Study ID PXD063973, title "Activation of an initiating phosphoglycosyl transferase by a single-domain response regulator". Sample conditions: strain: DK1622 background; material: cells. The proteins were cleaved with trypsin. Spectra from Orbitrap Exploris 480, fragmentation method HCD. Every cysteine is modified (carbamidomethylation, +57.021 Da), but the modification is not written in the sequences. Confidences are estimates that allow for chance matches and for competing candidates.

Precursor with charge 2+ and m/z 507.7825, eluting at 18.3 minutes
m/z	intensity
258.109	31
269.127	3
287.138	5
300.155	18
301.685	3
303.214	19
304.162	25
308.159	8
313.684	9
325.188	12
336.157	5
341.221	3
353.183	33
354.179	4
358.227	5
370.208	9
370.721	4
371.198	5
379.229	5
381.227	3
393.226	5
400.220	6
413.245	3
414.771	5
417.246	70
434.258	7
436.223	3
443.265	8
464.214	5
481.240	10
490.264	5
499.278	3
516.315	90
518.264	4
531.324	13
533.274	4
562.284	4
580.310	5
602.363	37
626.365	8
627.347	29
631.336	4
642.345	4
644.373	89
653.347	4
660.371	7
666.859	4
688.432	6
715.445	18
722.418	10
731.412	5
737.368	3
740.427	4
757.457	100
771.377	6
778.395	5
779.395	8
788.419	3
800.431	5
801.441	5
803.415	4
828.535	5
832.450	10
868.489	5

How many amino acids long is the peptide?
8 residues.

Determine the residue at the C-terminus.
Arginine, i.e. R.

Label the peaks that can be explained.
b(2) (258.109), y(2)-NH3 (287.138), y(2) (304.162), y(5)-H2O²⁺ (313.684), int LQV (341.221), b(3)-H2O (353.183), int QLQ (370.208), y(6)-NH3²⁺ (370.721), y(6)²⁺ (379.229), y(3)-NH3 (400.220), y(3) (417.246), y(7)-H2O²⁺ (434.258), y(7)²⁺ (443.265), b(4)-H2O (481.240), y(4) (516.315), b(5)-H2O (580.310), y(5)-H2O (626.365), y(5)-NH3 (627.347), y(5) (644.373), y(6)-NH3 (740.427), y(6) (757.457), y(7)-NH3 (868.489)

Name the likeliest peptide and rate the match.
EQLQVLER (99%)

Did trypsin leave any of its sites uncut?
Missed cleavages: none.

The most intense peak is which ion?
At m/z 757.457: y(6), corresponding to the last 6 residues (LQVLER), charge 1+.